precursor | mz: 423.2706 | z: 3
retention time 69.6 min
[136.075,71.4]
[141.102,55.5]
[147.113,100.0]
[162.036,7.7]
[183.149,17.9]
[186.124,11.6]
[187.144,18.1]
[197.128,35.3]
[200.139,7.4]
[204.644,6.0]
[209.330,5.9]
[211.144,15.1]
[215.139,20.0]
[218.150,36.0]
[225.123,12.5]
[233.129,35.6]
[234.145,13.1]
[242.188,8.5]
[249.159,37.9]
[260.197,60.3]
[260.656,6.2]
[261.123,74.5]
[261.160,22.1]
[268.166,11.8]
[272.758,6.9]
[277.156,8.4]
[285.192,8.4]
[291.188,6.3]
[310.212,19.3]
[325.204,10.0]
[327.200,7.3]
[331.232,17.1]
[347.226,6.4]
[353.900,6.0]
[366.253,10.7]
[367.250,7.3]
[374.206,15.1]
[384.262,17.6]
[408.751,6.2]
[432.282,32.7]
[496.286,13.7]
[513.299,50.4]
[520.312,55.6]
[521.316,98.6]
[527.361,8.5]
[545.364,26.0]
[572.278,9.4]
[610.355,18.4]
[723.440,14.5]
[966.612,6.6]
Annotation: y1 = 147.113; y2 = 218.150; y3 = 331.232; y4 = 432.282; y5 = 545.364; b2 = 285.192; b3 = 384.262; b4 = 513.299; b5 = 610.355; b6 = 723.440; y2-18 = 200.139; b2-17 = 268.166; b3-18 = 366.253
Candidates, best first: {"K(cam)VVEPLITLAK": "favoured, 80%", "(cam)-KVVEPLITLAK": "outside chance, 10%"}

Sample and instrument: Origin (species): Cupriavidus metallidurans CH34. Sample conditions: medium: Tris-buffered mineral salt medium with sodium gluconate. Proteolysis was carried out with trypsin. Note that the data were acquired on Orbitrap Exploris 480 with HCD fragmentation.